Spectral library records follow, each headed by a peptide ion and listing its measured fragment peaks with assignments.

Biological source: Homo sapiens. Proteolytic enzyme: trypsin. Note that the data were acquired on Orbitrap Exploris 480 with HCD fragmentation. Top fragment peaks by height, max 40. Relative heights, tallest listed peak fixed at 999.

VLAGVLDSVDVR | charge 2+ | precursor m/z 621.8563
peak 120.081 223 / peak 129.102 123 / peak 130.086 57 / peak 133.065 263 / peak 136.076 51 / peak 147.113 92 / peak 159.092 43 / peak 173.128 47 / peak 175.119 68 [y1] / peak 185.129 55 [int LA]
peak 185.165 498 [a2] / peak 197.129 71 / peak 201.124 85 [int LD-CO] / peak 213.160 427 [b2] / peak 215.139 96 / peak 227.290 103 / peak 227.297 999 / peak 228.134 129 [int AGV] / peak 229.118 49 [int LD] / peak 234.124 42
peak 237.123 107 / peak 242.150 65 [int LAG] / peak 274.188 393 [y2] / peak 288.203 58 / peak 313.224 56 [a4] / peak 327.203 105 / peak 334.118 40 / peak 341.219 165 [b4] / peak 374.239 50 / peak 412.292 104 [a5]
peak 440.287 49 [b5] / peak 529.215 43 / peak 571.655 42 / peak 575.314 173 [y5] / peak 690.342 428 [y6] / peak 803.425 584 [y7] / peak 902.493 58 [y8] / peak 959.515 225 [y9] / peak 963.515 39 / peak 1030.552 431 [y10]
Match probability: 0.99

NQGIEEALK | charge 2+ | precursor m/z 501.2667
peak 129.102 239 [y1-H2O] / peak 130.086 86 [y1-NH3] / peak 131.118 66 / peak 132.077 229 / peak 136.076 136 / peak 147.113 284 [y1] / peak 157.134 86 / peak 171.113 66 / peak 175.119 86 / peak 200.139 107
peak 204.134 83 / peak 212.103 61 / peak 226.082 207 [b2-NH3] / peak 227.296 999 / peak 237.124 84 / peak 242.150 88 / peak 243.109 231 [b2] / peak 260.197 152 [y2] / peak 266.077 82 / peak 355.234 98
peak 435.240 60 [y8-H2O²⁺] / peak 454.722 57 / peak 460.277 86 [y4] / peak 483.329 169 / peak 483.749 131 / peak 484.240 213 / peak 484.313 229 / peak 589.320 257 [y5] / peak 594.523 83 / peak 598.276 255
peak 598.526 343 / peak 598.776 267 / peak 646.353 77 / peak 702.403 85 [y6] / peak 745.334 67 / peak 759.425 661 [y7] / peak 775.395 93 / peak 818.441 72 / peak 889.466 96 / peak 897.467 84
Match probability: 0.99